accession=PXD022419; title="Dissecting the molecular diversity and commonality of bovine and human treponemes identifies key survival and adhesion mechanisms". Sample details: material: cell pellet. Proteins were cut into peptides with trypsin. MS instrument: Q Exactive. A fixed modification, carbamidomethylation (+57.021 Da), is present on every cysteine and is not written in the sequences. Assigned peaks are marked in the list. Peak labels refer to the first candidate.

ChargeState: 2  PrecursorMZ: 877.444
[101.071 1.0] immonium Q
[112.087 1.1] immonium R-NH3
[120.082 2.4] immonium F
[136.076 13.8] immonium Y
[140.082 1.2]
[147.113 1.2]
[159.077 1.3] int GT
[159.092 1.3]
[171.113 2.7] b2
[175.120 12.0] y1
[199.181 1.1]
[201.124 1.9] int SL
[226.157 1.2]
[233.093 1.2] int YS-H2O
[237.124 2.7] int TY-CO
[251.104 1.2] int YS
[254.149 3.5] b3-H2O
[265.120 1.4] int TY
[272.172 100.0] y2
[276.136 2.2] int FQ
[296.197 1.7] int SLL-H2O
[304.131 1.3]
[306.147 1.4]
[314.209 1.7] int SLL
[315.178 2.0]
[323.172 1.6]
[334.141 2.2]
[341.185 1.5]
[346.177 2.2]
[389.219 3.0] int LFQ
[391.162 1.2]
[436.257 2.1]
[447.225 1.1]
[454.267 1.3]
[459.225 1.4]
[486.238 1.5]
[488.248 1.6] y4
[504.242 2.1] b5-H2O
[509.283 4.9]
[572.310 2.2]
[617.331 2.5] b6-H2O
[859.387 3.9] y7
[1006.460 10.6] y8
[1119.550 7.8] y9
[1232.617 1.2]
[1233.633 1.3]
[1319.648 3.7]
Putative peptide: LGTYSLLFQQDTDPR, firm
Elemental formula: C78H120N20O26; Calculated mass: 1752.8683 Da; Bond coverage: 7 of 14; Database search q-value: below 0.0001; Precursor neutral mass: 1752.873 Da; Order not shown by the fragments: L1-G2, T3-L6, Q9-D11, T12-D13